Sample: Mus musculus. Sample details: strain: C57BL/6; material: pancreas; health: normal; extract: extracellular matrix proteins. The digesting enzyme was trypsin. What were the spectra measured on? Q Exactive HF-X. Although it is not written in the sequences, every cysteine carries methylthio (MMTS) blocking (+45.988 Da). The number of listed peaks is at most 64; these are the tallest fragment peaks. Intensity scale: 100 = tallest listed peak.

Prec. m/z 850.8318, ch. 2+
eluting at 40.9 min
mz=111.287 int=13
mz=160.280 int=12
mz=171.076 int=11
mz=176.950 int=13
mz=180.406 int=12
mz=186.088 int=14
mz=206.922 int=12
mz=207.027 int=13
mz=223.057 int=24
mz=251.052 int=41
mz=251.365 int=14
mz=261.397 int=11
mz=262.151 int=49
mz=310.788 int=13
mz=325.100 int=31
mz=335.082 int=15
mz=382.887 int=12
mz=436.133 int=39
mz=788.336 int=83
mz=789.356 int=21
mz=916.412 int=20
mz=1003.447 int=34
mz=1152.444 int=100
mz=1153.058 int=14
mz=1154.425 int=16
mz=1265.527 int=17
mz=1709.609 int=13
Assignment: TCGQICSGAPGEQDSR
P(correct): 0.90
Calculated mass: 1699.6422 Da
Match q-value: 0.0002
Protein match: EMILIN-1 (Emilin1, Q99K41)
Protein's organism: Mus musculus
Order not shown by the fragments: T1-C2, G3-Q4, G8-D14, S15-R16
Explained peaks: 1152.444 (y11), 262.151 (y2), 251.052 (b2), 436.133 (b4), 1003.447 (y10), 223.057 (a2), 916.412 (y9), 1265.527 (y12), 335.082 (internal CGQ), 186.088 (internal GQ), 207.027 (internal CG)